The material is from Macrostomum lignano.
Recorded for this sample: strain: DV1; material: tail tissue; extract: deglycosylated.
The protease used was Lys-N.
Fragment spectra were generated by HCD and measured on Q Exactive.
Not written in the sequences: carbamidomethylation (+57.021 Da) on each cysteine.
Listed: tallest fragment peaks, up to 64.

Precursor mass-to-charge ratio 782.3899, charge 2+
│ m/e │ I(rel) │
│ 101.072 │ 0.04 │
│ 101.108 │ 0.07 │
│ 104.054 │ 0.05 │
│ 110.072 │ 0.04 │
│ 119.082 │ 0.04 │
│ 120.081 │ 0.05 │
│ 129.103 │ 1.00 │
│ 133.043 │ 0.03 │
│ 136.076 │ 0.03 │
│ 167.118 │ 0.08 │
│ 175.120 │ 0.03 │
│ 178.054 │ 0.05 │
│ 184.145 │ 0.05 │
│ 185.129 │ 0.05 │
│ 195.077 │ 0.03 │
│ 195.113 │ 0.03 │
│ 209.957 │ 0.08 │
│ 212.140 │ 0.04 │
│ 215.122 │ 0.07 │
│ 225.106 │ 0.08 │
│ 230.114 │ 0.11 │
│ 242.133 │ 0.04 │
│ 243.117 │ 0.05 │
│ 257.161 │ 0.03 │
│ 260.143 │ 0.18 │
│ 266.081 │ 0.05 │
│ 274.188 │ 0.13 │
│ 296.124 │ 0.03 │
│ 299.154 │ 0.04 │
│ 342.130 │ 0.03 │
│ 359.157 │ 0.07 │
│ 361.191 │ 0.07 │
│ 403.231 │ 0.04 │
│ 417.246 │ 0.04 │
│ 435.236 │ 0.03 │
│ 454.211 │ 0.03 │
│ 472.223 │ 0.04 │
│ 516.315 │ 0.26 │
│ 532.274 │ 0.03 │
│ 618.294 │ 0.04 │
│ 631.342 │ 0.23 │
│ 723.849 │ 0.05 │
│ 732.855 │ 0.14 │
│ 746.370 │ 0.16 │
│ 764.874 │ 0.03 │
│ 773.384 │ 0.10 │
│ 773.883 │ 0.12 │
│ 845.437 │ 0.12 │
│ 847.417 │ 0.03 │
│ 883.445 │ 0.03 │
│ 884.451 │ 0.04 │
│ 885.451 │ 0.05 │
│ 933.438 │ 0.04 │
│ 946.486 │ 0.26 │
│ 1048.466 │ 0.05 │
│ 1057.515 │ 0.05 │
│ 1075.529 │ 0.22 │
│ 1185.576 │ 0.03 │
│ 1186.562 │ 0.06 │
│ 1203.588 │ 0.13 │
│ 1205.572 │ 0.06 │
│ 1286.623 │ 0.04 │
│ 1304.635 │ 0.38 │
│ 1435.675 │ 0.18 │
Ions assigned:
274.188 → y2 +RV
403.231 → y3 +E
516.315 → y4 +L
631.342 → y5 +D
746.370 → y6 +D
845.437 → y7 +V
946.486 → y8 +T
1075.529 → y9 +E
1203.588 → y10 +Q
1304.635 → y11 +T
1435.675 → y12 +M
260.143 → b2 +KM
361.191 → b3 +T
618.294 → b5 +QE
933.438 → b8 +TVD
1048.466 → b9 +D
723.849 → b12²⁺ +LER
257.161 → y2-NH3
1057.515 → y9-H2O
1185.576 → y10-H2O
1186.562 → y10-NH3
1286.623 → y11-H2O
242.133 → b2-H2O
243.117 → b2-NH3
472.223 → b4-NH3
101.108 → a1
773.384 → p-H2O²⁺
773.883 → p-NH3²⁺
230.114 → int TQ
359.157 → int TQE
101.072 → immonium Q
104.054 → immonium M
ID: KMTQETVDDLERV
P(correct): 99%
Monoisotopic mass: 1562.7610 Da
Matched intensity: 59%
Cleavages seen: 12 of 12
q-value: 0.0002
Observed mass: 1562.765 Da
Order not shown by the fragments: none